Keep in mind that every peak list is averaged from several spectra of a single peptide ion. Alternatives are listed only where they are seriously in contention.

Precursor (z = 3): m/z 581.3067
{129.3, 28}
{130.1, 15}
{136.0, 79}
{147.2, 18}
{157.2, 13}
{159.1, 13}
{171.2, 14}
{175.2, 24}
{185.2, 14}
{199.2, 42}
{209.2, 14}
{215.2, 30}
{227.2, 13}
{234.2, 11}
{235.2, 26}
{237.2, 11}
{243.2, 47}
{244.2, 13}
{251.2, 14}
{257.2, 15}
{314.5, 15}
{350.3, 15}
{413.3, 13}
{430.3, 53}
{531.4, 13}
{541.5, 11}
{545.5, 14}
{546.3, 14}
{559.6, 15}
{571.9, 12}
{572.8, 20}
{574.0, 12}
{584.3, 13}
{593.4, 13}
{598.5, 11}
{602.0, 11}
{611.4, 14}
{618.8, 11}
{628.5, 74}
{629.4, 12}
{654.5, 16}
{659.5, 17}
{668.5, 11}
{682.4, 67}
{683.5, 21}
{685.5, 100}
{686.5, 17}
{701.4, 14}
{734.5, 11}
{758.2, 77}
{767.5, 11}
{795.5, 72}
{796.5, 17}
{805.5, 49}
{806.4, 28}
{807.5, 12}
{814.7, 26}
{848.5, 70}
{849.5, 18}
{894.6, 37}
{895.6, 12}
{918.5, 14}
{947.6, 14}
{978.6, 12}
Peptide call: IHVTC[Carbamidomethyl]ALVYGPTPTGR
Estimated confidence: very high, 99%
Intensity explained: 51%
Bonds covered: 11 of 15
Explained peaks: 136.0 is Y immonium, 157.2 is y1-H2O, 175.2 is y1, 251.2 is b2, 350.3 is b3, 413.3 is y4-NH3, 430.3 is y4, 531.4 is y5, 593.4 is b5-H2O, 611.4 is b5, 628.5 is y6, 629.4 is y6 isotope, 682.4 is b6, 683.5 is b6 isotope, 685.5 is y7, 686.5 is y7 isotope, 767.5 is a7, 795.5 is b7, 796.5 is b7 isotope, 848.5 is y8, 849.5 is y8 isotope, 894.6 is b8, 895.6 is b8 isotope, 947.6 is y9

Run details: Organism: Zea mays. Acquired with HCD fragmentation. Low-resolution MS/MS; allow 0.5 m/z on fragment masses.